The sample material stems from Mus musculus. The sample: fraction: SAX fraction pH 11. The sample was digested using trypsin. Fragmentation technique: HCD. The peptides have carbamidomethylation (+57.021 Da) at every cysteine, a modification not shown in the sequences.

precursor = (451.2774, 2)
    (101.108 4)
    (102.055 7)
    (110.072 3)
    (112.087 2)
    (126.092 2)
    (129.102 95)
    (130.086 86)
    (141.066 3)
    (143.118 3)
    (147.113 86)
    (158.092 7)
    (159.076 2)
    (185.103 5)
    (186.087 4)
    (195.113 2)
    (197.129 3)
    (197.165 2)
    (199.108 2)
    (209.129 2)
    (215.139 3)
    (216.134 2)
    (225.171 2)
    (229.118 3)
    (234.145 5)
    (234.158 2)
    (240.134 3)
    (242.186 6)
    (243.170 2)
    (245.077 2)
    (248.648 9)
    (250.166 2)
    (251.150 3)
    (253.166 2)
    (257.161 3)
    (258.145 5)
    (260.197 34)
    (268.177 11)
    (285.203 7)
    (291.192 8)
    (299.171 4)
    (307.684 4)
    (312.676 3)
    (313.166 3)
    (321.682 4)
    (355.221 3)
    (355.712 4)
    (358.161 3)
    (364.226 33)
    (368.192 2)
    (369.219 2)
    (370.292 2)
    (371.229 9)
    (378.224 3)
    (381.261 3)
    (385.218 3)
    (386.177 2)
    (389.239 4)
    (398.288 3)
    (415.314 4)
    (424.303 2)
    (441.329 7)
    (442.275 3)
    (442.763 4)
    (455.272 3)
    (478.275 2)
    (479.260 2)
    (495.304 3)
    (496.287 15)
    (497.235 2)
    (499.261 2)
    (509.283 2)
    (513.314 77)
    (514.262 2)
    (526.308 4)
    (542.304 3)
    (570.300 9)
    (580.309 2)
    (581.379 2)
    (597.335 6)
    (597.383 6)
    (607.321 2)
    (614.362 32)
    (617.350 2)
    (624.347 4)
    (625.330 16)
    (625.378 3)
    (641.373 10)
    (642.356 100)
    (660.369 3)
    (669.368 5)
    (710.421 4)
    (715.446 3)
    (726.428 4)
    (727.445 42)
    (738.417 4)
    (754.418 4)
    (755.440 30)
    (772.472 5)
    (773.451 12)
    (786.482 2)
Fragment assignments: 101.108 a1; 102.055 imm E; 112.087 imm R-NH3; 129.102 y1-H2O; 130.086 y1-NH3; 147.113 y1; 229.118 int. LD; 242.186 y2-H2O; 243.170 y2-NH3; 245.077 int. DE; 248.648 b4-NH3^2; 257.161 b4^2; 260.197 y2; 268.177 b2-NH3; 285.203 b2; 312.676 b5-H2O^2; 313.166 b5-NH3^2; 321.682 b5^2; 358.161 int. LDE; 369.219 b6-H2O^2; 370.292 a3; 371.229 y3-H2O; 378.224 b6^2; 381.261 b3-NH3; 385.218 int. RLD; 389.239 y3; 398.288 b3; 442.275 precursor-H2O^2; 442.763 precursor-NH3^2; 495.304 b4-H2O; 496.287 b4-NH3; 513.314 b4; 514.262 int. RLDE; 614.362 a5; 617.350 y5; 624.347 b5-H2O; 625.330 b5-NH3; 642.356 b5; 727.445 a6; 738.417 b6-NH3; 755.440 b6; 773.451 y6
Peptide: KRLDELK (0.99)
PTMs: none
Molecular formula: C39H72N12O12
Monoisotopic mass: 900.5393 Da
Precursor mass error: +1.1 ppm
Bonds covered: 6 of 6
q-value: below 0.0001
From protein: ATP synthase F(0) complex subunit e, mitochondrial (Atp5me, Q06185)
Measured neutral mass: 900.540 Da